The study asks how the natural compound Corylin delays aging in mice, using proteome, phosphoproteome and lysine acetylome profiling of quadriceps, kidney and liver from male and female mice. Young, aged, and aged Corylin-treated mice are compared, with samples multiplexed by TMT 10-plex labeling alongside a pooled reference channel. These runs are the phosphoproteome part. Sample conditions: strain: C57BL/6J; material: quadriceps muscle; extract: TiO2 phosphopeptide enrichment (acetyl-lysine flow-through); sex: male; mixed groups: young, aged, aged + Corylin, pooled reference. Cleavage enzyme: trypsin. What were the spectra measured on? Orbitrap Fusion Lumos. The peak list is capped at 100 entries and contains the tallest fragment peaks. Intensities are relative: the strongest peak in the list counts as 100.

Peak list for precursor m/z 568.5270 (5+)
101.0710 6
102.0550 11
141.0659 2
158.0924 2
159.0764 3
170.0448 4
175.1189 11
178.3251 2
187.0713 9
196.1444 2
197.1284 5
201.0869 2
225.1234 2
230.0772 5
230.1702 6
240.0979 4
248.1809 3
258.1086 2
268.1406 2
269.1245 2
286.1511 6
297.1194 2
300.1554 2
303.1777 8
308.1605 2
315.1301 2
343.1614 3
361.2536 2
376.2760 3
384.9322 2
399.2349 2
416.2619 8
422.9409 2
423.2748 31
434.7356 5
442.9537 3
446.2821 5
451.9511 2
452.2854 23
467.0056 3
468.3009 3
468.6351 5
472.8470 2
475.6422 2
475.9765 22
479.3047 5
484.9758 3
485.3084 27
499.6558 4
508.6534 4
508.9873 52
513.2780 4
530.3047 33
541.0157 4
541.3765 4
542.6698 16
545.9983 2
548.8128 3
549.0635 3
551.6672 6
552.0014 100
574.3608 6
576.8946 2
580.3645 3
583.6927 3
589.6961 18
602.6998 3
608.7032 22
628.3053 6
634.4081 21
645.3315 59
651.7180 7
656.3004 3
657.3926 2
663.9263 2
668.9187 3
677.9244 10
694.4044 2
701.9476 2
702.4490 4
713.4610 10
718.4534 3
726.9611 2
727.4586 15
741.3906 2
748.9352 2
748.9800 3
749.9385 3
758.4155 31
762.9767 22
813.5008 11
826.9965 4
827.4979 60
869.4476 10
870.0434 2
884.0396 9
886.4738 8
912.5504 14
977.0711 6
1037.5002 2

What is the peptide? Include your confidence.
1) [TMT6plex]-K[TMT6plex]K[TMT6plex]HADSVAELGEQIDNLQR, 99%

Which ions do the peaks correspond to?
- immonium Q, 101.0710
- immonium E, 102.0550
- y1-NH3, 158.0924
- internal AD-CO, 159.0764
- y1, 175.1189
- internal AD, 187.0713
- internal AE, 201.0869
- internal DN, 230.0772
- whole tag, 230.1702
- internal EQ-H2O, 240.0979
- internal EQ, 258.1086
- y2-NH3, 286.1511
- internal GEQ-H2O, 297.1194
- internal VAE, 300.1554
- y2, 303.1777
- internal GEQ, 315.1301
- internal IDN, 343.1614
- b3^3+, 361.2536
- b4^3+, 384.9322
- y3-NH3, 399.2349
- y3, 416.2619
- b5^3+, 423.2748
- y7-H2O^2+, 434.7356
- b6^3+, 452.2854
- b2^2+, 472.8470
- b7^3+, 485.3084
- b8^3+, 508.9873
- y4-NH3, 513.2780
- y4, 530.3047
- b3^2+, 541.3765
- b9^3+, 552.0014
- b4^2+, 576.8946
- b10^3+, 589.6961
- b11^3+, 608.7032
- y5-NH3, 628.3053
- b5^2+, 634.4081
- y5, 645.3315
- b12^3+, 651.7180
- b6-H2O^2+, 668.9187
- b6^2+, 677.9244
- b13^3+, 694.4044
- b7-H2O^2+, 718.4534
- b7^2+, 727.4586
- y6-NH3, 741.3906
- y6, 758.4155
- b8^2+, 762.9767
- b9^2+, 827.4979
- y7-NH3, 869.4476
- b10^2+, 884.0396
- y7, 886.4738
- b11^2+, 912.5504
- b12^2+, 977.0711

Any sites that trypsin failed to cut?
Total missed: 2 (after K1 and K2).

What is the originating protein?
Myosin-2 (Myh2, G3UW82), residues 1201 to 1219 (not unique: other genes encoding it, 5).

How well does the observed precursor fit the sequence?
A theoretical m/z of 568.5266 puts the error at +0.6 ppm.

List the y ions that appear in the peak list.
y1, y2, y3, y4, y5, y6 and y7.